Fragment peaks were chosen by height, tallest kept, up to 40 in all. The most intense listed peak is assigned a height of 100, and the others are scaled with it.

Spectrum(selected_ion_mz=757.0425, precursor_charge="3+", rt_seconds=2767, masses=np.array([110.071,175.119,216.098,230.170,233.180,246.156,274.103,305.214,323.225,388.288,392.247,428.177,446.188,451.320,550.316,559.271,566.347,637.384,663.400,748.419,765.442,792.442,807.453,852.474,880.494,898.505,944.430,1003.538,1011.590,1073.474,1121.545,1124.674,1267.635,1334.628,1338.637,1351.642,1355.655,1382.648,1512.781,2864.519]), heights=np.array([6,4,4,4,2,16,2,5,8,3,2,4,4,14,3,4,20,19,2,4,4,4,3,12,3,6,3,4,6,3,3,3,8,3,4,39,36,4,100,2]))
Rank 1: SGETALGQAEEASSVSQADK(+304.21) (very strong, 99%)
Modified residues: a TMTpro tag on K20
Chemical formula: C86[13C]7H154N24[15N]2O39
Mass error: +0.6 ppm
Share of listed intensity explained: 26%
Backbone bonds with an ion: 10 of 19
Protein: A-kinase anchor protein 5 (Akap5, P24587)
Protein positions: 300-319
Protein's organism: Rattus norvegicus
Precursor neutral mass: 2268.106 Da
Ion assignments: [(451.320, "y1 +K(+304.21)"), (566.347, "y2 +D"), (637.384, "y3 +A"), (765.442, "y4 +Q"), (852.474, "y5 +S"), (274.103, "b3 +SGE"), (446.188, "b5 +TA"), (559.271, "b6 +L"), (944.430, "b10"), (1073.474, "b11 +E"), (748.419, "y4-NH3"), (428.177, "b5-H2O"), (305.214, "intact tag")]

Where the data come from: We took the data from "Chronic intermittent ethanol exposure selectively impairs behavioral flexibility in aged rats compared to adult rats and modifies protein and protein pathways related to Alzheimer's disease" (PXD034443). organism=Rattus norvegicus. The sample: material: hippocampus; time: aged (70 weeks old at start); tmt mix: ethanol gavage and water gavage rats; fraction: 24. The digest was prepared with trypsin. Instrument = Q Exactive HF.